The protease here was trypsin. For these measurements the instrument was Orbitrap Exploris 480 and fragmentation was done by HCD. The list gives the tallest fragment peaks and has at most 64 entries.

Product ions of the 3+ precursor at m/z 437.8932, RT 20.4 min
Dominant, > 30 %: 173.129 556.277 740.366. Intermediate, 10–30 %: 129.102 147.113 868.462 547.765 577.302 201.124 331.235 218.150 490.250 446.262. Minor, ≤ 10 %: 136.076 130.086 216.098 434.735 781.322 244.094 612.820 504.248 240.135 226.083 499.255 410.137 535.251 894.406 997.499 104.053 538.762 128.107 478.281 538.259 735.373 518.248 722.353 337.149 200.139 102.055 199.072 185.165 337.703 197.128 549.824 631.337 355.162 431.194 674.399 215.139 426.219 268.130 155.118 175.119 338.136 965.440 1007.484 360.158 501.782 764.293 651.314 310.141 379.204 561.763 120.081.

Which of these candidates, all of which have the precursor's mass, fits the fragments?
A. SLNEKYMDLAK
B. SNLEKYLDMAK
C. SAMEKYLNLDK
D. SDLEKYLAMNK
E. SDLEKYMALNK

Option A. The counts of b and y ions that match are 15 for A, 11 for B, 3 for C, 2 for D and 2 for E.

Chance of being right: 99%
Peak assignments: 102.06 (imm E); 104.05 (imm M); 129.10 (y1-H2O); 130.09 (y1-NH3); 136.08 (imm Y); 147.11 (y1); 173.13 (a2); 200.14 (y2-H2O); 201.12 (b2); 216.10 (internal NE-CO); 218.15 (y2); 226.08 (internal NE-H2O); 244.09 (internal NE); 331.24 (y3); 360.16 (internal MDL); 410.14 (internal YMD); 426.22 (y7-NH3++); 431.19 (internal MDLA); 434.74 (y7++); 446.26 (y4); 490.25 (y8-H2O++); 499.26 (y8++); 535.25 (internal NEKY); 538.76 (b9-H2O++); 547.77 (b9++); 556.28 (y9++); 577.30 (y5); 612.82 (y10++); 722.35 (y6-H2O); 735.37 (b6); 740.37 (y6); 868.46 (y7); 997.50 (y8)